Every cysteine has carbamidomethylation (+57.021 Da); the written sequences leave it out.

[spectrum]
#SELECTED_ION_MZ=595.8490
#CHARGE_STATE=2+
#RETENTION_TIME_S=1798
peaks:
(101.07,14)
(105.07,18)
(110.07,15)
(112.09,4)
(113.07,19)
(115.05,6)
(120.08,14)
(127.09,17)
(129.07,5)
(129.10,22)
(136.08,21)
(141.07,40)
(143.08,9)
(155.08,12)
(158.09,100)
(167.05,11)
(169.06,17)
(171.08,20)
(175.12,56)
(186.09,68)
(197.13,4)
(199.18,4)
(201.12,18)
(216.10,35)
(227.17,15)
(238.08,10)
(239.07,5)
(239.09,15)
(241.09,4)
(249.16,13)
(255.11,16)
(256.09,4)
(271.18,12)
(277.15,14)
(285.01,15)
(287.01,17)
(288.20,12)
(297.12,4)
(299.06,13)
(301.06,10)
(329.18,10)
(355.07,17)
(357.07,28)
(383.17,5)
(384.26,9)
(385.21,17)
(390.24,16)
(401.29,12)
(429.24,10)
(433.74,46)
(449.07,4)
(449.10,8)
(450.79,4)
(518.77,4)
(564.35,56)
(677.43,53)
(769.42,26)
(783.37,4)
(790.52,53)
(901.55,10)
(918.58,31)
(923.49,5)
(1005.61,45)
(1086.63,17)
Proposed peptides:
1) NASQLIYLLR (prob. 0.99)
Mods: none
Theoretical neutral mass: 1189.6819 Da
Mass error: +1.3 ppm
Explained intensity: 58%
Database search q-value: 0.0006
Measured neutral mass: 1189.683 Da
Residues whose order the peaks leave open: N1-A2
Annotation: {"a2": 158.09, "b2": 186.09, "y4": 564.35, "y1": 175.12, "y6": 790.52, "y5": 677.43, "y8": 1005.61, "internal-SQ": 216.10, "y7": 918.58, "imm(Y)": 136.08, "b2-NH3": 169.06, "b3-H2O": 255.11, "internal-LIY": 390.24, "internal-LI": 227.17, "imm(Q)": 101.07, "internal-IY": 277.15, "internal-IY-CO": 249.16, "y3": 401.29, "y2-NH3": 271.18, "y2": 288.20, "internal-SQL": 329.18, "y7-NH3": 901.55, "y3-NH3": 384.26, "b4-H2O": 383.17, "imm(R-NH3)": 112.09, "b3-NH3": 256.09, "internal-LI-CO": 199.18}

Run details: The proteins had been digested by trypsin. Spectrometer: Q Exactive.